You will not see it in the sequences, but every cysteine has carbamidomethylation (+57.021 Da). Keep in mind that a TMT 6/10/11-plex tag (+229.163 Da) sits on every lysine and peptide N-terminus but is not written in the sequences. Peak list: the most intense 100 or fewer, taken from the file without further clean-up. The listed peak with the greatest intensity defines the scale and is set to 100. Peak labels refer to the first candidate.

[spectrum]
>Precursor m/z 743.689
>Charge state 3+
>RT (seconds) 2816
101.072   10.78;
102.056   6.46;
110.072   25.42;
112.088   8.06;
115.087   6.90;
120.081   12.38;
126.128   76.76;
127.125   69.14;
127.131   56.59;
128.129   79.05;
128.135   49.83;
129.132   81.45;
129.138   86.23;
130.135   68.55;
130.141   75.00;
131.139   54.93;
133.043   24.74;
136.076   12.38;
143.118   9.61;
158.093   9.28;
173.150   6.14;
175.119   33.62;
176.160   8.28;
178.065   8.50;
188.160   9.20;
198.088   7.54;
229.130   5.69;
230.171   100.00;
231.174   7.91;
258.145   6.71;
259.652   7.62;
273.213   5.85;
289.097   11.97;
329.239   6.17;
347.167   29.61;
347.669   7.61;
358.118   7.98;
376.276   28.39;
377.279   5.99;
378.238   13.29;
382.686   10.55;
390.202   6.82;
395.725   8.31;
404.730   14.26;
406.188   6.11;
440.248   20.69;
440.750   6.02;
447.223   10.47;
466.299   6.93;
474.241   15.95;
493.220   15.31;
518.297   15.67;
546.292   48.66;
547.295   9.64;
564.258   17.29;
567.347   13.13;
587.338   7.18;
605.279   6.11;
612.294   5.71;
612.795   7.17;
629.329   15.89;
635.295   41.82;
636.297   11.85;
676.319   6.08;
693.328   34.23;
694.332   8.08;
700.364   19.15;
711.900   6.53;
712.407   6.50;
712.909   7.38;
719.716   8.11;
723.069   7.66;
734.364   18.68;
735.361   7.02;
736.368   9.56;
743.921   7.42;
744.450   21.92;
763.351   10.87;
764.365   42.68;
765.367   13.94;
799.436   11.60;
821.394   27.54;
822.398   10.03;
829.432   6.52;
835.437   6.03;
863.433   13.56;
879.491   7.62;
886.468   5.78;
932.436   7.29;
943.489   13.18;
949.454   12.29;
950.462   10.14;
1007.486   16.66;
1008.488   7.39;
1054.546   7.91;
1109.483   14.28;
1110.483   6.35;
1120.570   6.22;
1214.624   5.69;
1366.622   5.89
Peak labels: 175.119: y1 +R | 406.188: y3 +CA | 493.220: y4 +S | 564.258: y5 +A | 635.295: y6 +A | 734.364: y7 +V | 821.394: y8 +S | 949.454: y9 +Q | 1109.483: y10 +C | 1366.622: y13 +SGL | 390.202: b1 +C | 447.223: b2 +G | 546.292: b3 +V | 693.328: b4 +M(+15.99) | 764.365: b5 +A | 863.433: b6 +V | 1007.486: b8 +SG | 1120.570: b9 +L | 158.093: y1-NH3 | 229.130: y2-NH3 | 932.436: y9-NH3 | 629.329: b4-CH4SO | 700.364: b5-CH4SO | 799.436: b6-CH4SO | 886.468: b7-CH4SO | 943.489: b8-CH4SO | 518.297: a3 | 736.368: a5 | 835.437: a6 | 258.145: int. AVS | 101.072: immonium Q | 112.088: immonium R-NH3 | 133.043: immonium C(cam) | 230.171: whole tag | 126.128: reporter | 127.125: reporter | 127.131: reporter | 128.129: reporter | 128.135: reporter | 129.132: reporter | 129.138: reporter | 130.135: reporter | 130.141: reporter | 131.139: reporter | 231.174: whole tag isotope | 547.295: b3 isotope | 636.297: y6 isotope | 694.332: b4 isotope | 735.361: y7 isotope | 765.367: b5 isotope | 822.398: y8 isotope | 950.462: y9 isotope | 1008.488: b8 isotope | 1110.483: y10 isotope
Candidates, best first:
#1 CGVM(+15.99)AVSGLCQSVAASCAR (confident)
Formula: C85[13C]4H154N27[15N]O30S4
Calculated mass: 2228.0373 Da
Cleavages seen: 16 of 18
Order not fixed by the main ion series: S7-G8, C17-A18

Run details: Material from Mus musculus was analysed. Proteins were cut into peptides with trypsin. These spectra were measured on Q Exactive HF.